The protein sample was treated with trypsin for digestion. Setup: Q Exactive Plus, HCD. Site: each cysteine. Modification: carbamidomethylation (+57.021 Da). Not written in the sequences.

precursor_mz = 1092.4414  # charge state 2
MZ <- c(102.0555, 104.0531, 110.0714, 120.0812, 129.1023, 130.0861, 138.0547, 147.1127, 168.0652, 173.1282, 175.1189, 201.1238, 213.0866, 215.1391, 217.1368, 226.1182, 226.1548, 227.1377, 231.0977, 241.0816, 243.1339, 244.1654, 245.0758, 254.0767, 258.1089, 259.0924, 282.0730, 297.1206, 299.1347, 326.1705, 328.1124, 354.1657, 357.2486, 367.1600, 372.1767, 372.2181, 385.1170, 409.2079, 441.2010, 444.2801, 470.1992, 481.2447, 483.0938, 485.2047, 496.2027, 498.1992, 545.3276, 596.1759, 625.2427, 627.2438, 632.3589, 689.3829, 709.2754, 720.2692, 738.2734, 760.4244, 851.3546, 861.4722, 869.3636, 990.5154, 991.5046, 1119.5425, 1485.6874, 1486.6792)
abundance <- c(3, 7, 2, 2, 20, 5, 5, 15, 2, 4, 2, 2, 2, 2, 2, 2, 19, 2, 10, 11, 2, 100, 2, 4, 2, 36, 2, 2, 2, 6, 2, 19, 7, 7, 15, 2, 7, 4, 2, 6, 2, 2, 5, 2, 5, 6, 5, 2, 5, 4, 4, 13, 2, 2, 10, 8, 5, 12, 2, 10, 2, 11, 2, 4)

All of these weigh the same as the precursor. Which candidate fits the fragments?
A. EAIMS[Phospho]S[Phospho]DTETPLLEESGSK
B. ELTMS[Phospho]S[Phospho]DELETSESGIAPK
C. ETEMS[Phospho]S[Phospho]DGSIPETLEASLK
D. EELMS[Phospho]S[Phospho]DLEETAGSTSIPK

D, sequence EELMS[Phospho]S[Phospho]DLEETAGSTSIPK. Matched ions (b and y): 1 for A, 3 for B, 2 for C and 13 for D.

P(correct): 0.99
Ions assigned: a1 at 102.0555 | imm M at 104.0531 | y1-18 at 129.1023 | y1-17 at 130.0861 | y1 at 147.1127 | int SI-28 at 173.1282 | int SI at 201.1238 | int EL-28 at 215.1391 | y2-18 at 226.1548 | y2-17 at 227.1377 | a2 at 231.0977 | b2-18 at 241.0816 | int EL at 243.1339 | y2 at 244.1654 | b2 at 259.0924 | b3-18 at 354.1657 | y3 at 357.2486 | b3 at 372.1767 | y4 at 444.2801 | b4-18 at 485.2047 | y5 at 545.3276 | y6 at 632.3589 | y7 at 689.3829 | y8 at 760.4244 | y9 at 861.4722 | y10 at 990.5154 | y11 at 1119.5425